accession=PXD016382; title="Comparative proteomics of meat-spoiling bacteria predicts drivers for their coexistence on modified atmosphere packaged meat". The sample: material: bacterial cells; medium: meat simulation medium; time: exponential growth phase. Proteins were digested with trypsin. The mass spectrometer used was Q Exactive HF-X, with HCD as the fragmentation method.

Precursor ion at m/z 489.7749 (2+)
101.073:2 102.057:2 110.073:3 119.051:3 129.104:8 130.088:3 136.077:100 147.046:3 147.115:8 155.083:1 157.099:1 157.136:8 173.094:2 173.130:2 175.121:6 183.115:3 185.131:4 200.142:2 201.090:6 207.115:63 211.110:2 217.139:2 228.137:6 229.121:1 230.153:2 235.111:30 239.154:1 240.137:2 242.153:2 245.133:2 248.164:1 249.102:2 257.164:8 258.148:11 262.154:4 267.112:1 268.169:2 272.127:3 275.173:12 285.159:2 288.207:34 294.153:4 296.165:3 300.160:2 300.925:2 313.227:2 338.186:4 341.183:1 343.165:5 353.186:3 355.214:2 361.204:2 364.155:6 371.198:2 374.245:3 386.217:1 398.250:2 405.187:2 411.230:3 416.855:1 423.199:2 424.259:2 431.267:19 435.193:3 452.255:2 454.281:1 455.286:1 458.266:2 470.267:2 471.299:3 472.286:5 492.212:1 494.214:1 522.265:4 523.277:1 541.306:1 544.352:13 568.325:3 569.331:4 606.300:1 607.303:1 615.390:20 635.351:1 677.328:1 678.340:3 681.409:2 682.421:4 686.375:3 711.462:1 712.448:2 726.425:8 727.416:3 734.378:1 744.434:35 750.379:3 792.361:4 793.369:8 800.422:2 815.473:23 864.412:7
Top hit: YAEALGVQK
Confidence: secure, 99%
Elemental formula: C44H71N11O14; Precursor neutral mass: 977.535 Da; Order not fixed by the main ion series: none
Fragment annotation:
- imm(Y), 136.08
- a2, 207.12
- y7, 744.43
- b2, 235.11
- y8, 815.47
- y6, 615.39
- y4, 431.27
- y5, 544.35
- y2, 275.17
- y2-NH3, 258.15
- int. AL-CO, 157.14
- y1, 147.12
- y7-H2O, 726.43
- y1-H2O, 129.10
- y2-H2O, 257.16
- b3, 364.16
- int. AE, 201.09
- int. AL, 185.13
- y1-NH3, 130.09
- int. AEA, 272.13
- y3, 374.25
- b4, 435.19
- int. EALG, 371.20
- int. GVQ, 285.16
- imm(E), 102.06
- imm(Q), 101.07
- int. AE-CO, 173.09
- int. ALG, 242.15
- int. GV, 157.10
Likely also present: LNDIVEM(ox)K, charge 2, m/z 489.26; its peaks: b2 228.14, y2 294.15, b3 343.17, y3 423.20, y4 522.27, y5 635.35, y6 750.38